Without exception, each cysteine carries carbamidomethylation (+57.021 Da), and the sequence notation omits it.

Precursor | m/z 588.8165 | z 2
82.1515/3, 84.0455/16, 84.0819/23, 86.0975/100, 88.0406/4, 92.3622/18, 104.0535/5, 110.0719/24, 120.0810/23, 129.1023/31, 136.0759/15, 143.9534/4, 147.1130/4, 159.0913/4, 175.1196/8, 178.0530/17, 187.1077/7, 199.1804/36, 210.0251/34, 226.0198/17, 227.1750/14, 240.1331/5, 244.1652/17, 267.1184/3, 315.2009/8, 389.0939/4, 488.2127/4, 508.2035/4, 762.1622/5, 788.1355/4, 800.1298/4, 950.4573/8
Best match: LLSSDFAQAPK, 0.90
Modified residues: none | Theoretical neutral mass: 1175.6186 Da | Error: -0.2 ppm | From protein: Thioredoxin-like 1 (txnl1, B5DGD1) | Position in protein: 182-192 | Measured neutral mass: 1175.618 Da
Peaks accounted for: 147.1130 -> y(1), 244.1652 -> y(2), 315.2009 -> y(3), 950.4573 -> y(9), 227.1750 -> b(2), 129.1023 -> y(1)-18, 199.1804 -> a(2), 84.0455 -> imm Q-17, 84.0819 -> imm K-17, 86.0975 -> imm L/I, 88.0406 -> imm D, 120.0810 -> imm F

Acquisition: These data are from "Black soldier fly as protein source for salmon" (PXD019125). Sampled organism(s): Salmo salar. Conditions of this sample: material: skin mucus; time: 7 weeks of feeding. Proteins were cut into peptides with trypsin. Instrument and fragmentation method: Q Exactive, HCD.